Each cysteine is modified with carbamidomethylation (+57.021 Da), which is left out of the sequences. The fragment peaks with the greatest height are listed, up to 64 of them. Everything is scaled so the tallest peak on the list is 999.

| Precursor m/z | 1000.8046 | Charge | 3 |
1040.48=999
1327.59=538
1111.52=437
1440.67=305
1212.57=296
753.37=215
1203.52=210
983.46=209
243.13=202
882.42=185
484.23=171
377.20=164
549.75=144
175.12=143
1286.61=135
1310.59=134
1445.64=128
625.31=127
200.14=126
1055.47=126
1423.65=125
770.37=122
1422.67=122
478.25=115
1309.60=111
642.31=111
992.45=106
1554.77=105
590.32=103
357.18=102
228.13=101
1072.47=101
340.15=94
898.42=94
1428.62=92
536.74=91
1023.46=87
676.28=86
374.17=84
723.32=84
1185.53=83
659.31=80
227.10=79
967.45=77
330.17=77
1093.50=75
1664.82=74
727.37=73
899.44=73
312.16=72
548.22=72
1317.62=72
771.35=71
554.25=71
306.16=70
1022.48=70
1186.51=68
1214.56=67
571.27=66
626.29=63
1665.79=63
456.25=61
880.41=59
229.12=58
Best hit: QVEVDAQQCM(ox)LEILDTAGTEQFTAMR
Probability correct: 90%
Modifications: oxidation on M10
Molecular formula: C124H202N34O46S3
Monoisotopic mass: 2999.3675 Da
Precursor mass error: +8.2 ppm
Bonds covered: 20 of 25
Observed mass: 2999.392 Da
Peak identities:
1040.48=999 (y_9)
1327.59=538 (y_12)
1111.52=437 (y_10)
1440.67=305 (y_13)
1212.57=296 (y_11)
753.37=215 (y_6)
1203.52=210 (none)
983.46=209 (y_8)
243.13=202 (int LE)
882.42=185 (y_7)
484.23=171 (none)
377.20=164 (y_3)
549.75=144 (none)
175.12=143 (y_1)
1286.61=135 (none)
1310.59=134 (y_12-NH3)
1445.64=128 (none)
625.31=127 (y_5)
200.14=126 (a_2)
1055.47=126 (none)
1423.65=125 (y_13-NH3)
770.37=122 (b_7)
1422.67=122 (y_13-H2O)
478.25=115 (y_4)
1309.60=111 (y_12-H2O)
642.31=111 (b_6)
992.45=106 (none)
1554.77=105 (none)
590.32=103 (none)
357.18=102 (b_3)
228.13=101 (b_2)
1072.47=101 (none)
340.15=94 (b_3-NH3)
898.42=94 (b_8)
1428.62=92 (none)
536.74=91 (none)
1023.46=87 (y_9-NH3)
676.28=86 (none)
374.17=84 (none)
723.32=84 (none)
1185.53=83 (none)
659.31=80 (none)
227.10=79 (none)
967.45=77 (none)
330.17=77 (int LDT)
1093.50=75 (y_10-H2O)
1664.82=74 (y_15-H2O)
727.37=73 (none)
899.44=73 (none)
312.16=72 (int LDT-H2O)
548.22=72 (none)
1317.62=72 (none)
771.35=71 (none)
554.25=71 (b_5-NH3)
306.16=70 (y_2)
1022.48=70 (y_9-H2O)
1186.51=68 (none)
1214.56=67 (none)
571.27=66 (b_5)
626.29=63 (none)
1665.79=63 (y_15-NH3)
456.25=61 (b_4)
880.41=59 (b_8-H2O)
229.12=58 (int VE)

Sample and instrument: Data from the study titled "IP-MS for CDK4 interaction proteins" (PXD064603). Sampled organism(s): Homo sapiens. Conditions of this sample: strain: HEK-293T; material: cells; genotype: Flag-CDK4 overexpression; treatment: anti-Flag immunoprecipitation; time: 48 h after transfection; extract: Flag M2-agarose pull-down, SDS-PAGE. The proteins had been digested by trypsin. Peptides were fragmented with HCD and the spectra were recorded on Orbitrap Fusion Lumos.